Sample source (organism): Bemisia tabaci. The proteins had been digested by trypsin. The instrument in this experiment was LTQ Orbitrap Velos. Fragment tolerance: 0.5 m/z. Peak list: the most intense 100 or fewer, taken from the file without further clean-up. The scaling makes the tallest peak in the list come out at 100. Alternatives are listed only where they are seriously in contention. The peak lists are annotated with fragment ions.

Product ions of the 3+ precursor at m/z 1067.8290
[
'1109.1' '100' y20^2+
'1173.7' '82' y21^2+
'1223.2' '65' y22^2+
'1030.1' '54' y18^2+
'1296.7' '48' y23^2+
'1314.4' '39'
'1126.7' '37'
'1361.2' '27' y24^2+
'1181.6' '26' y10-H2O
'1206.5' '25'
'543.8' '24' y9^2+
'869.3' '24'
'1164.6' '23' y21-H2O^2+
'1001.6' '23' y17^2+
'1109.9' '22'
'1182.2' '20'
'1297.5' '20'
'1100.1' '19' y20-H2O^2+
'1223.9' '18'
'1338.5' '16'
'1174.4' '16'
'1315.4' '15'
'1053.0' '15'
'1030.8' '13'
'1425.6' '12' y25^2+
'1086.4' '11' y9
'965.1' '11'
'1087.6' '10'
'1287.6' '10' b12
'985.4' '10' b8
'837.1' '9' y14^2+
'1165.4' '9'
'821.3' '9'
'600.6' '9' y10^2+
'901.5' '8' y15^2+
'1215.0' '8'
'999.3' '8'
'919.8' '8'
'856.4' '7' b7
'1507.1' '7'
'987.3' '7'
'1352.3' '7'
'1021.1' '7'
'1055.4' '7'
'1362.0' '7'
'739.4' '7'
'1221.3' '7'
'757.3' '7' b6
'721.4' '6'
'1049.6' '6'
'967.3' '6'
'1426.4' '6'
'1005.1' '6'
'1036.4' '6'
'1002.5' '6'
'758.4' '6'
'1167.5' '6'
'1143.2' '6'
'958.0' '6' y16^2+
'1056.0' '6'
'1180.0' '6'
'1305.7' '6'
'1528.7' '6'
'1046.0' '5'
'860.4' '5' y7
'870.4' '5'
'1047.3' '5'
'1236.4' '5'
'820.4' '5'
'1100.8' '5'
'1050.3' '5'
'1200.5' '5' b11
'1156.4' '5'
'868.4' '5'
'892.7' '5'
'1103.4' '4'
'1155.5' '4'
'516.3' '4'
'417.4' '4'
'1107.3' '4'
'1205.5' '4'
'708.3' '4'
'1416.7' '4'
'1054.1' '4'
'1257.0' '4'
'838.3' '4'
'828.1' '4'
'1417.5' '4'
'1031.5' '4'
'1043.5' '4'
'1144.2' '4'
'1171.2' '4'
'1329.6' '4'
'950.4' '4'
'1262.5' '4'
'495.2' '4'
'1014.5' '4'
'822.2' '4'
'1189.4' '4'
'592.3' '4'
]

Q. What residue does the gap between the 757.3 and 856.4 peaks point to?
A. The interval measures 99.1 and matches valine (V), residue mass 99.1.

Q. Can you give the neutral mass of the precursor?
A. Computed: 3200.465 Da. Method: (m/z − 1.00728) × 3.

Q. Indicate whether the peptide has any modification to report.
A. No, nothing to report.

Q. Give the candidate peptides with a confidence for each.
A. STYEEFVEGTGSLEENTELPEGLKDWNK
Confidence: 0.99

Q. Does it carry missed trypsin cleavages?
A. Cleavage was missed after K24, for a total of 1.

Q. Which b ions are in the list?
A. b6, b7, b8, b11 and b12.